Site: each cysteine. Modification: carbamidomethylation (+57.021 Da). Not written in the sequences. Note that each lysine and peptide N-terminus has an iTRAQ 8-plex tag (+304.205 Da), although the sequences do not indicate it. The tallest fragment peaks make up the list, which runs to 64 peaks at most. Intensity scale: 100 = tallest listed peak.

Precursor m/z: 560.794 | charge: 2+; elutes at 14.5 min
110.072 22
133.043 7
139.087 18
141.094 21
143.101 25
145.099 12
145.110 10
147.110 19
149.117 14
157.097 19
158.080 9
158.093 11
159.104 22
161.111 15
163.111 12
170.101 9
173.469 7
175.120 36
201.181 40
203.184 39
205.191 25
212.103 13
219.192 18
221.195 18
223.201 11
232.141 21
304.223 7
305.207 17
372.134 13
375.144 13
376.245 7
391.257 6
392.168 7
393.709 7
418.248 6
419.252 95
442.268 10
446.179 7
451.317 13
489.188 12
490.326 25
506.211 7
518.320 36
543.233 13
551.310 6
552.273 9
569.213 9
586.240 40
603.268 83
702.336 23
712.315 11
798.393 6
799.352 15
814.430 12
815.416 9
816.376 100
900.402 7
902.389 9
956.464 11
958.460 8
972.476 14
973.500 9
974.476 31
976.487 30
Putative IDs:
- NVPNCGR	very high
Modifications: only the fixed ones | Intensity explained: 37% | Backbone bonds with an ion: 6 of 6 | Observed mass: 1119.573 Da
Peak annotations:
133.043: imm(C(cam))
158.093: y1-NH3
175.120: y1
232.141: y2
372.134: internal PNC
375.144: y3-NH3
391.257: a1
392.168: y3
419.252: b1
489.188: y4-NH3
490.326: a2
506.211: y4
518.320: b2
552.273: prec-NH3(2+)
586.240: y5-NH3
603.268: y5
702.336: y6

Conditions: The sample comes from Sus scrofa domesticus. Conditions of this sample: run type: fraction series; strain: Duroc x Landrace x Large White crossbred; material: longissimus dorsi skeletal muscle; multiplexed diets: control (1.31% lysine), lysine deficiency (0.83% lysine), lysine rescue, pooled reference; fraction: 12. Proteolysis: trypsin. Instrument used: Orbitrap Fusion. Fragmentation used: HCD.